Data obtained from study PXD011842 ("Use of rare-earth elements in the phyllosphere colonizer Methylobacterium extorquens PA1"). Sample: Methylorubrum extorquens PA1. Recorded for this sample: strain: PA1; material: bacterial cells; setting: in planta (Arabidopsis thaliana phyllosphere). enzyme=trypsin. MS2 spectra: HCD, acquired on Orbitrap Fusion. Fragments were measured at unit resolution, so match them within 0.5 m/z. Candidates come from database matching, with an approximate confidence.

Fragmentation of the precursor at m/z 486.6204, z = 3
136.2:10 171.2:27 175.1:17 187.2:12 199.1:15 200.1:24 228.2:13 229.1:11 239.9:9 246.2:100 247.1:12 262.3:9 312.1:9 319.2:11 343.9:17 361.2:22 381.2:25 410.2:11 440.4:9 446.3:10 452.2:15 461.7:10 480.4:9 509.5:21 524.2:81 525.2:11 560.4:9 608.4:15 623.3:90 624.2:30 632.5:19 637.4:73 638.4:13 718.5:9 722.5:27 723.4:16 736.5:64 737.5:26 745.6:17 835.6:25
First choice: NLKPLAVVVYDAR
Match confidence: high
Next best: none found
Mods: none
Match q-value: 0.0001
Neutral mass: 1456.839 Da
Residues whose order the peaks leave open: N1-L2, K3-A6
Marked peaks:
| m/z | ion |
|---|---|
| 246.2 | y2 |
| 623.3 | y5 |
| 524.2 | y4 |
| 637.4 | b6 |
| 736.5 | b7 |
| 624.2 | y5 isotope |
| 722.5 | y6 |
| 737.5 | b7 isotope |
| 835.6 | b8 |
| 200.1 | a2 |
| 361.2 | y3 |
| 175.1 | y1 |
| 723.4 | y6 isotope |
| 638.4 | b6 isotope |
| 228.2 | b2 |
| 525.2 | y4 isotope |
| 319.2 | b6²⁺ |
| 136.2 | immonium Y |
| 718.5 | b7-H2O |